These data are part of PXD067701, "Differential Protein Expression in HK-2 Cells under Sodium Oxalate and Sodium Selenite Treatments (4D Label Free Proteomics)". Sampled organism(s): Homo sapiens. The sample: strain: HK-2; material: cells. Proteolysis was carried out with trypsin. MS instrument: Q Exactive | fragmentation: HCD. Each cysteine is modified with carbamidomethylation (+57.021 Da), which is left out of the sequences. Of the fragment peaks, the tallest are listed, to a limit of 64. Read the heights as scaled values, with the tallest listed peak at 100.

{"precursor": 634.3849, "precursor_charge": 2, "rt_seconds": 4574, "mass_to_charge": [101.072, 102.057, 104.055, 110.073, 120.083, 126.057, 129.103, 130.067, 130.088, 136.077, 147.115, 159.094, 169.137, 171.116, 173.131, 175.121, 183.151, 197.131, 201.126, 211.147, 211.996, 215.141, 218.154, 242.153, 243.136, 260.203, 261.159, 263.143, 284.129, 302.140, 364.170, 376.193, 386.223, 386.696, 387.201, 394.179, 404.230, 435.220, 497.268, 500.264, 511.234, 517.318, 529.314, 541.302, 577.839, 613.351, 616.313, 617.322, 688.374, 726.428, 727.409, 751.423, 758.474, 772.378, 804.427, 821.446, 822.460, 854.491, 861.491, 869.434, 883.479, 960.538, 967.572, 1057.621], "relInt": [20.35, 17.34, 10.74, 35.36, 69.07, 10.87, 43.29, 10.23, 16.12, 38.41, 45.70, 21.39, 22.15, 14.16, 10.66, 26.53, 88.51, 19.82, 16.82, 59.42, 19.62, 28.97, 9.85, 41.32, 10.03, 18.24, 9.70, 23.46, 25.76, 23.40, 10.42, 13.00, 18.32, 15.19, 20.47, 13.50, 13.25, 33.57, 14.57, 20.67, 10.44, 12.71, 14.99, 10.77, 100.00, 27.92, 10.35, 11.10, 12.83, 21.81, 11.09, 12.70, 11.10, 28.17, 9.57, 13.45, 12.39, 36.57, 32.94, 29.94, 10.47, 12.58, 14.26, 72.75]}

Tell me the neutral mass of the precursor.
1266.755 Da [(m/z − 1.00728) × 2].

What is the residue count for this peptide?
The peptide is 12 residues long.

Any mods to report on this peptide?
The answer is no.

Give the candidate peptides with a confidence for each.
1. LPPVSGSIIWAK - 99%

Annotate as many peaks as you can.
147.12 (y1 +K), 218.15 (y2 +A), 404.23 (y3 +W), 517.32 (y4 +I), 861.49 (y8), 960.54 (y9 +V), 1057.62 (y10 +P), 529.31 (y10++), 577.84 (y11++ +P), 211.15 (b2 +LP), 751.42 (b8), 129.10 (y1-H2O), 130.09 (y1-NH3), 201.13 (y2-NH3), 386.22 (y3-H2O), 387.20 (y3-NH3), 183.15 (a2), 541.30 (internal PVSGSI), 159.09 (imm(W))

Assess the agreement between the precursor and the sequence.
The expected m/z is 634.3741, making the error +17.1 ppm.

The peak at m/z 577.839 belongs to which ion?
The m/z 577.839 peak is y11++, meaning the last 11 residues (PPVSGSIIWAK), charge 2+.

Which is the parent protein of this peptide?
Cytoplasmic dynein 1 heavy chain 1 (DYNC1H1, Q14204), residues 641 to 652.